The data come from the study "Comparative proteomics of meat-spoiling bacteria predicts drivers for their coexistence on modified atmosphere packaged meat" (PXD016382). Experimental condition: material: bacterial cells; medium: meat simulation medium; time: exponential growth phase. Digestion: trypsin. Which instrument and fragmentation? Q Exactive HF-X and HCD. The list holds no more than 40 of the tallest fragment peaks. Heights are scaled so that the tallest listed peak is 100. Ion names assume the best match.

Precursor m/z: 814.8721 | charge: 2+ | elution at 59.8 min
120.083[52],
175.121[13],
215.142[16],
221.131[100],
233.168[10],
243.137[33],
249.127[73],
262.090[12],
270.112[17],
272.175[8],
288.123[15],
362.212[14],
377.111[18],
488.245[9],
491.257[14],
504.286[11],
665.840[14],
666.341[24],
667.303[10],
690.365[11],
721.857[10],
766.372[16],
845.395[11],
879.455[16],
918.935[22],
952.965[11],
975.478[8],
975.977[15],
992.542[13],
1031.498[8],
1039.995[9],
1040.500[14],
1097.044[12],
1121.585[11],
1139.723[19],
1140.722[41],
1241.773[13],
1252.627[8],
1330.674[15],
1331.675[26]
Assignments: imm. F at 120.08, b2+ at 262.09, y5+ at 667.30, y6+ at 766.37, y7+ at 879.46, y8+ at 992.54, y9+ at 1121.59, y10+ at 1252.63
Candidate: M(+15.99)NDMELIVDEFEK (confidence 0.99)
Molecular formula: C69H109N15O26S2
Mass error: +11.5 ppm
Bond coverage: 7 of 12
From protein: ATP synthase subunit delta (atpH, A0AAW9K4M0)